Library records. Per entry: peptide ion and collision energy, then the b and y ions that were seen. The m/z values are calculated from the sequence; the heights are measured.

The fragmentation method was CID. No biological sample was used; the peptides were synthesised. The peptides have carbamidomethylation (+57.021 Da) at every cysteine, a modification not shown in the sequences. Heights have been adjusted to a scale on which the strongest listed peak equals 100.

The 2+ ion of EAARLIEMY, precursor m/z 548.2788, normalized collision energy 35
- 182.081 | 73 <y1>
- 313.122 | 100 <y2>
- 392.222 | 9 <b7 2+>
- 428.225 | 6 <b4>
- 442.164 | 75 <y3>
- 448.239 | 20 <y7 2+>
- 457.742 | 65 <b8 2+>
- 483.758 | 3 <y8 2+>
- 541.309 | 5 <b5>
- 555.248 | 1 <y4>
- 654.393 | 95 <b6>
- 668.332 | 5 <y5>
- 783.436 | 76 <b7>
- 824.433 | 4 <y6>
- 895.471 | 8 <y7>
- 914.476 | 87 <b8>

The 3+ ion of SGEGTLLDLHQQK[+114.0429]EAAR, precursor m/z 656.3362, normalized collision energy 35
- 246.156 | 2 <y2>
- 274.103 | 5 <b3>
- 317.193 | 3 <y3>
- 331.125 | 2 <b4>
- 344.690 | 2 <y5 2+>
- 432.173 | 4 <b5>
- 446.236 | 4 <y4>
- 472.749 | 3 <y7 2+>
- 512.259 | 2 <b10 2+>
- 541.279 | 24 <y8 2+>
- 545.257 | 6 <b6>
- 576.288 | 2 <b11 2+>
- 597.821 | 46 <y9 2+>
- 640.318 | 12 <b12 2+>
- 688.374 | 6 <y5>
- 711.876 | 100 <y11 2+>
- 761.386 | 5 <b13 2+>
- 768.418 | 86 <y12 2+>
- 773.368 | 6 <b8>
- 816.432 | 5 <y6>
- 818.942 | 35 <y13 2+>
- 825.908 | 2 <b14 2+>
- 847.453 | 61 <y14 2+>
- 861.426 | 3 <b15 2+>
- 886.452 | 2 <b9>
- 896.945 | 3 <b16 2+>
- 911.974 | 9 <y15 2+>
- 940.485 | 5 <y16 2+>
- 944.491 | 5 <y7>
- 1023.511 | 2 <b10>
- 1081.550 | 2 <y8>

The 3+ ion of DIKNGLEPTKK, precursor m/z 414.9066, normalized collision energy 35
- 147.113 | 7 <y1>
- 188.631 | 6 <y3 2+>
- 229.118 | 16 <b2>
- 237.158 | 34 <y4 2+>
- 264.642 | 2 <b5 2+>
- 275.208 | 3 <y2>
- 301.679 | 4 <y5 2+>
- 321.184 | 8 <b6 2+>
- 357.213 | 14 <b3>
- 358.221 | 8 <y6 2+>
- 376.255 | 69 <y3>
- 385.706 | 26 <b7 2+>
- 386.732 | 24 <y7 2+>
- 434.232 | 2 <b8 2+>
- 443.753 | 8 <y8 2+>
- 471.256 | 22 <b4>
- 473.308 | 100 <y4>
- 484.756 | 5 <b9 2+>
- 507.801 | 52 <y9 2+>
- 528.278 | 21 <b5>
- 548.803 | 11 <b10 2+>
- 564.343 | 4 <y10 2+>
- 602.351 | 17 <y5>
- 641.362 | 13 <b6>
- 770.404 | 7 <b7>
- 886.499 | 1 <y8>

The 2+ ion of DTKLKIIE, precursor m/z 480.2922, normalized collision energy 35
- 148.060 | 6 <y1>
- 217.082 | 3 <b2>
- 261.145 | 9 <y2>
- 345.177 | 2 <b3>
- 350.224 | 2 <b6 2+>
- 372.255 | 12 <y6 2+>
- 374.229 | 2 <y3>
- 406.766 | 15 <b7 2+>
- 422.779 | 100 <y7 2+>
- 458.261 | 6 <b4>
- 502.324 | 6 <y4>
- 586.356 | 4 <b5>
- 615.408 | 21 <y5>
- 699.440 | 10 <b6>
- 743.503 | 7 <y6>
- 812.524 | 10 <b7>

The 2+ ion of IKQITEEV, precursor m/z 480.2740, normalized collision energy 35
- 242.186 | 18 <b2>
- 247.129 | 22 <y2>
- 357.213 | 6 <b6 2+>
- 370.245 | 10 <b3>
- 376.171 | 9 <y3>
- 421.735 | 100 <b7 2+>
- 423.732 | 29 <y7 2+>
- 584.377 | 22 <b5>
- 590.303 | 6 <y5>
- 713.419 | 26 <b6>
- 718.362 | 41 <y6>
- 842.462 | 41 <b7>
- 846.457 | 8 <y7>

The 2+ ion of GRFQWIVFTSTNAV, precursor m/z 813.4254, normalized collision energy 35
- 303.166 | 2 <y3>
- 404.214 | 2 <y4>
- 489.257 | 4 <b4>
- 491.246 | 5 <y5>
- 568.306 | 2 <b9 2+>
- 592.294 | 14 <y6>
- 662.346 | 2 <b11 2+>
- 675.336 | 8 <b5>
- 719.367 | 8 <b12 2+>
- 739.362 | 39 <y7>
- 754.886 | 100 <b13 2+>
- 784.915 | 5 <y13 2+>
- 788.420 | 30 <b6>
- 838.430 | 16 <y8>
- 887.489 | 53 <b7>
- 951.515 | 3 <y9>
- 1034.557 | 28 <b8>
- 1135.605 | 19 <b9>
- 1137.594 | 3 <y10>
- 1222.637 | 5 <b10>
- 1323.684 | 6 <b11>